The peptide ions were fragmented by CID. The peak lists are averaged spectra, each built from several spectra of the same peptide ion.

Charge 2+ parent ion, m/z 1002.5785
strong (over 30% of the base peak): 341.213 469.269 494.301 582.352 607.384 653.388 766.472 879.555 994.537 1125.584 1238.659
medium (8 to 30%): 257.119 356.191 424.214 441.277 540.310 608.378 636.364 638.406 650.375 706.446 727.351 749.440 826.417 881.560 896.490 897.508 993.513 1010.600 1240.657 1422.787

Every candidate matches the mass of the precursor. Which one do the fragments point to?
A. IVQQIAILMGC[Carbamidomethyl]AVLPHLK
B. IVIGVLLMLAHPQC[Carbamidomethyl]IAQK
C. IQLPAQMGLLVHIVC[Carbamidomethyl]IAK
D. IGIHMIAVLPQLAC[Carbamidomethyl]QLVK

Option A.

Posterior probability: 99%
Labelled peaks: {"257.119": "internal QQ", "341.213": "b3", "356.191": "internal VQQ", "441.277": "a4", "469.269": "b4", "494.301": "y4", "582.352": "b5", "607.384": "y5", "608.378": "y5 isotope", "636.364": "b6-NH3", "653.388": "b6", "706.446": "y6", "749.440": "b7-NH3", "766.472": "b7", "879.555": "b8", "896.490": "y16++", "994.537": "y9", "1010.600": "b9", "1125.584": "y10", "1238.659": "y11", "1422.787": "y13"}